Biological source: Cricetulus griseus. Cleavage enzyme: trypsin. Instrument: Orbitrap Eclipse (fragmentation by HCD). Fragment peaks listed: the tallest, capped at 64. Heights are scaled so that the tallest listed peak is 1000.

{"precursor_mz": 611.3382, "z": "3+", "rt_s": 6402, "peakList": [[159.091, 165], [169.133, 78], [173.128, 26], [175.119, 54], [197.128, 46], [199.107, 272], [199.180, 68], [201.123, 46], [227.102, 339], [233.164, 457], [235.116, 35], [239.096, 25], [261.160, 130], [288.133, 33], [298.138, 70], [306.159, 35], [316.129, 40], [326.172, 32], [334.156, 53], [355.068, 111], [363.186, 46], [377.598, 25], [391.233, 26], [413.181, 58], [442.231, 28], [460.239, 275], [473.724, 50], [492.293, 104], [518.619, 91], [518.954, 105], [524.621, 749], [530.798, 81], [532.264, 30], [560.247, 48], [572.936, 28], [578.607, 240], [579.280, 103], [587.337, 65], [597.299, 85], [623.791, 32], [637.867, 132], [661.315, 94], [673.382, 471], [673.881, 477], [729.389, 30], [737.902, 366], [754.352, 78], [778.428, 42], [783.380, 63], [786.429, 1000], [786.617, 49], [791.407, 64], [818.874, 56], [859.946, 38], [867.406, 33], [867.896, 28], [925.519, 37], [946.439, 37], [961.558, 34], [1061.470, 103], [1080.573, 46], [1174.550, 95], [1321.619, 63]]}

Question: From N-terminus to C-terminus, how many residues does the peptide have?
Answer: 16 amino acid residues.

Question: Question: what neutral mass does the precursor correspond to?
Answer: 1830.993 Da, which is the difference m/z − 1.00728 multiplied by 3.

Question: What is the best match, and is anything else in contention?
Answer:
- LFPEATIIRPSDIFGR	0.99

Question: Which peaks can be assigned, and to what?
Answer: 175.12 is y1, 233.16 is a2, 261.16 is b2, 298.14 is int PEA, 492.29 is y4, 524.62 is y14(3+), 530.80 is y9(2+), 587.34 is y10(2+), 637.87 is y11(2+), 673.38 is y12(2+), 673.88 is y12(2+)+i, 729.39 is y13-17(2+), 737.90 is y13(2+), 786.43 is y14(2+), 791.41 is y7
Likely interfering peptide: VPEWFLDYWHPSEK/3 at m/z 611.62, with 197.13 is b2, 326.17 is b3, 363.19 is y3, 460.24 is y4, 597.30 is y5, 783.38 is y6, 946.44 is y7, 1061.47 is y8, 1174.55 is y9, 1321.62 is y10